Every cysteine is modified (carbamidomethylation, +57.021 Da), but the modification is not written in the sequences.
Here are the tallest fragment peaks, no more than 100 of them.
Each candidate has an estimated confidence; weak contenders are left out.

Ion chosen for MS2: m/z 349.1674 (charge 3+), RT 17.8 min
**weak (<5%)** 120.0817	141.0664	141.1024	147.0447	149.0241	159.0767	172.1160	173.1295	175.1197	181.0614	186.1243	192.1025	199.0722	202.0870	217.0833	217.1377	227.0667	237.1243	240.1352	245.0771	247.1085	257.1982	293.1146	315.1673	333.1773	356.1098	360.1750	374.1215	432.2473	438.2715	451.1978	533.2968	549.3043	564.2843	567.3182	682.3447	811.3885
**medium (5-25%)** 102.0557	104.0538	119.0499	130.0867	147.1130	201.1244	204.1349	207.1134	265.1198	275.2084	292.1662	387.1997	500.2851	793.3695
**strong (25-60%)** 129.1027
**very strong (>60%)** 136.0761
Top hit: AYEDEYKK (prob. 99%)
PTMs: none | Molecular formula: C47H68N10O17 | Precursor error: +3.8 ppm | Source protein: Protein translocase subunit SecA (secA, A0AAE6M922) | Stretches of unproven order: A1-Y2
Peak identities:
- 147.1130: y1+
- 275.2084: y2+
- 438.2715: y3+
- 567.3182: y4+
- 682.3447: y5+
- 811.3885: y6+
- 129.1027: y1-H2O+
- 130.0867: y1-NH3+
- 257.1982: y2-H2O+
- 549.3043: y4-H2O+
- 793.3695: y6-H2O+
- 207.1134: a2+
- 217.0833: int(ED-CO)
- 227.0667: int(ED-H2O)
- 245.0771: int(ED)
- 265.1198: int(YE-CO)
- 292.1662: int(YK)
- 293.1146: int(YE)
- 356.1098: int(EDE-H2O)
- 374.1215: int(EDE)
- 102.0557: imm E
- 136.0761: imm Y

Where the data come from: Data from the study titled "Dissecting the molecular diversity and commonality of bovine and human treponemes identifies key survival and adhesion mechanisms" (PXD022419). Conditions of this sample: material: cell pellet. The digest was prepared with trypsin. Spectra from Q Exactive.